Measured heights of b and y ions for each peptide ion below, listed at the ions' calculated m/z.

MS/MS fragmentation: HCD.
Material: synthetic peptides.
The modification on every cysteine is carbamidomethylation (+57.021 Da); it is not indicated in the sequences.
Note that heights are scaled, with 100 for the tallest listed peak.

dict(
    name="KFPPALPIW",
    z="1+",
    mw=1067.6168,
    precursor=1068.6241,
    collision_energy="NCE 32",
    peaks={793.4607: (100, "y7"), 654.3973: (27, "b6"), 415.2340: (13, "y3"), 864.5342: (7, "b8"), 696.4079: (6, "y6"), 528.3181: (4, "y4"), 541.3133: (3, "b5"), 373.2234: (3, "b3"), 205.0972: (3, "y1")}
)

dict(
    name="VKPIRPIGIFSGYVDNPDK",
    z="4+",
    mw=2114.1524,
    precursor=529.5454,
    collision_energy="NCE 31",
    peaks={588.2624: (100, "y5"), 687.3308: (69, "y6"), 359.1925: (54, "y3"), 633.3901: (40, "b12^2"), 473.2354: (31, "y4"), 228.1707: (29, "b2"), 487.8291: (19, "b9^2"), 147.1128: (15, "y1"), 714.9218: (14, "b13^2"), 344.1690: (11, "y6^2"), 850.3941: (10, "y7"), 561.3633: (10, "b10^2"), 907.4156: (10, "y8"), 1265.7728: (8, "b12"), 262.1397: (6, "y2"), 994.4476: (6, "y9"), 604.8793: (5, "b11^2"), 974.6509: (5, "b9"), 425.7007: (4, "y7^2"), 431.2871: (2, "b8^2"), 1141.5160: (2, "y10"), 861.5669: (1, "b8"), 804.5454: (1, "b7"), 294.6348: (1, "y5^2"), 672.7020: (1, "y18^3")}
)

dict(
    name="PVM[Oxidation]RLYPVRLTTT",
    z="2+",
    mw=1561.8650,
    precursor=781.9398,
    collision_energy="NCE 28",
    peaks={722.4106: (100, "b12^2"), 787.4672: (69, "y7"), 1063.6146: (54, "y9"), 690.4145: (50, "y6"), 776.4124: (48, "b6"), 950.5306: (45, "y8"), 564.8210: (34, "b9^2"), 197.1284: (29, "b2"), 613.3490: (24, "b5"), 221.1132: (23, "y2"), 500.2650: (19, "b4"), 610.3615: (13, "y10^2"), 120.0655: (11, "y1")}
)

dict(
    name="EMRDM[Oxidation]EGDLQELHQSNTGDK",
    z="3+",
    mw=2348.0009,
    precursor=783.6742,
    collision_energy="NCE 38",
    peaks={147.1128: (100, "y1"), 886.4013: (81, "y8"), 980.3448: (75, "b8"), 621.2839: (73, "y6"), 749.3424: (56, "y7"), 732.3107: (41, "b12^2"), 443.7043: (39, "y8^2"), 319.1612: (37, "y3"), 262.1397: (29, "y2"), 1093.4288: (16, "b9"), 420.2089: (15, "y4"), 547.2181: (13, "b9^2"), 999.4854: (13, "y9"), 417.1915: (10, "b3"), 532.2184: (10, "b4"), 500.2463: (9, "y9^2")}
)

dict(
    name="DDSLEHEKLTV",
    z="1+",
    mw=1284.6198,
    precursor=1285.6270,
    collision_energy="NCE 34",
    peaks={826.3214: (100, "b7"), 697.2787: (93, "b6"), 954.4163: (65, "b8"), 1067.5004: (42, "b9"), 726.4145: (32, "y6"), 1168.5481: (17, "b10"), 560.2198: (14, "b5"), 460.3130: (14, "y4"), 318.0932: (13, "b3"), 589.3555: (9, "y5"), 431.1772: (9, "b4"), 1055.5731: (8, "y9"), 855.4570: (5, "y7"), 1170.6001: (4, "y10"), 231.0612: (3, "b2"), 219.1339: (1, "y2"), 968.5411: (1, "y8")}
)

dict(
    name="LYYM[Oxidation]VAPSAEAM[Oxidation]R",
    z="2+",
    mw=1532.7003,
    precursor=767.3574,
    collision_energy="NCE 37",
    peaks={777.3560: (100, "y7"), 277.1547: (92, "b2"), 848.3931: (49, "y8"), 440.2180: (47, "b3"), 947.4615: (26, "y9"), 587.2534: (20, "b4"), 175.1190: (19, "y1"), 686.3218: (15, "b5"), 393.1915: (9, "y3"), 680.3032: (7, "y6"), 389.1816: (7, "y7^2"), 757.3589: (6, "b6"), 593.2712: (5, "y5"), 1094.4969: (4, "y10"), 522.2341: (3, "y4"), 322.1544: (2, "y2"), 1257.5602: (2, "y11"), 424.7002: (2, "y8^2"), 1012.4808: (1, "b9")}
)

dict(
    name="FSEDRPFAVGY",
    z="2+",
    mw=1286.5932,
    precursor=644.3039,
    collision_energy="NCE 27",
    peaks={239.1026: (100, "y2"), 1049.5051: (80, "b9"), 950.4366: (73, "b8"), 182.0812: (48, "y1"), 475.7220: (28, "b8^2"), 1106.5265: (25, "b10"), 1053.5000: (19, "y9"), 635.2784: (17, "b5"), 525.2562: (14, "b9^2"), 338.1711: (14, "y3"), 1140.5320: (13, "y10"), 235.1077: (12, "b2"), 879.3995: (11, "b7"), 553.7669: (9, "b10^2"), 924.4574: (8, "y8"), 440.2034: (4, "b7^2"), 809.4304: (4, "y7"), 653.3293: (4, "y6"), 409.2082: (2, "y4"), 732.3311: (2, "b6"), 479.1772: (1, "b4"), 364.1503: (1, "b3"), 318.1428: (1, "b5^2"), 366.6692: (1, "b6^2"), 570.7697: (1, "y10^2")}
)

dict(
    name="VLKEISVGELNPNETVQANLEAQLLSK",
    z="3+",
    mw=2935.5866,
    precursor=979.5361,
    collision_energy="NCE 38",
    peaks={234.1448: (100, "y2"), 470.2973: (92, "b4"), 460.3130: (69, "y4"), 659.4086: (67, "y6"), 347.2289: (63, "y3"), 583.3813: (39, "b5"), 788.4512: (37, "y7"), 147.1128: (34, "y1"), 588.3715: (32, "y5"), 1086.6154: (30, "y10"), 955.5459: (26, "b9"), 1015.5782: (25, "y9"), 1214.6740: (24, "y11"), 1182.6729: (23, "b11"), 769.4818: (23, "b7"), 341.2547: (22, "b3"), 901.5353: (20, "y8"), 213.1598: (19, "b2"), 826.5033: (8, "b8"), 1313.7423: (6, "y12"), 1414.7900: (6, "y13"), 991.5313: (4, "y18^2"), 478.2766: (4, "b9^2")}
)